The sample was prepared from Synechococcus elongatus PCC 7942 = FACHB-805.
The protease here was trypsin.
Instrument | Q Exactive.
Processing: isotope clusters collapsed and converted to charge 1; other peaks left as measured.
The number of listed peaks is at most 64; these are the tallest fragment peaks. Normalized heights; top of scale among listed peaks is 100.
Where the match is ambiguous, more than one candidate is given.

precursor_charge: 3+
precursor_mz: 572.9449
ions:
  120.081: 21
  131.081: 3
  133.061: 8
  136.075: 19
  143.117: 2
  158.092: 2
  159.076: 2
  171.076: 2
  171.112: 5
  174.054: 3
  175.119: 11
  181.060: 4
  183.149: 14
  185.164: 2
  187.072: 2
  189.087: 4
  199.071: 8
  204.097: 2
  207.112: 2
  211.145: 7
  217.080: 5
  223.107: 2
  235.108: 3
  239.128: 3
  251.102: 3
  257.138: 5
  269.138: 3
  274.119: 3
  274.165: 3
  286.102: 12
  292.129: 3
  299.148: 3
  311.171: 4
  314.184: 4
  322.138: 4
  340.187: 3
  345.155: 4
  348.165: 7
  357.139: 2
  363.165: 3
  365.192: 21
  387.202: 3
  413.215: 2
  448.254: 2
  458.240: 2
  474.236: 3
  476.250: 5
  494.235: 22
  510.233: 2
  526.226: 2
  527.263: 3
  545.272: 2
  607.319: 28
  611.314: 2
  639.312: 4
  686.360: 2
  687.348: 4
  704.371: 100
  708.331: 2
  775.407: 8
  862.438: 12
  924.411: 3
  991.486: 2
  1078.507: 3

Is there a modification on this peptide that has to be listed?
Yes. Modification(s): oxidation to kynurenine on W14.

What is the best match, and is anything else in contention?
1. LGFSAYSESAPLEW[+3.9949]R [highly likely]

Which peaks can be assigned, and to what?
120.08 → Imm-F
131.08 → int. SA-CO
136.08 → Imm-Y
143.12 → a2+
158.09 → y1-NH3+
159.08 → int. SA
171.11 → b2+
175.12 → y1+
183.15 → int. PL-CO
189.09 → int. SE-CO
199.07 → int. SE-H2O
207.11 → int. FS-CO
211.15 → int. PL
217.08 → int. SE
223.11 → int. YS-CO
235.11 → int. FS
251.10 → int. YS
274.12 → int. GFS-H2O
292.13 → int. GFS
322.14 → int. SAY
340.19 → int. PLE
348.17 → y2-NH3+
363.17 → int. GFSA
365.19 → y2+
387.20 → b4-H2O+
448.25 → a5+
458.24 → b5-H2O+
476.25 → b5+
494.24 → y3+
607.32 → y4+
611.31 → a6+
639.31 → b6+
686.36 → y5-H2O+
687.35 → y5-NH3+
704.37 → y5+
708.33 → b7-H2O+
775.41 → y6+
862.44 → y7+
924.41 → b9-H2O+
991.49 → y8+
1078.51 → y9+

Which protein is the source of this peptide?
Phycobilisome rod linker polypeptide (Synpcc7942_1049, Q31PE0), residues 10 to 24 (not unique: other genes encoding it, 1).

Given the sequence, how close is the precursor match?
The calculated value is m/z 572.9458, and the resulting error is -1.5 ppm.

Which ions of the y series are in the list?
y1, y2, y3, y4, y5, y6, y7, y8 and y9.

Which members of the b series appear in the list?
b2, b5 and b6.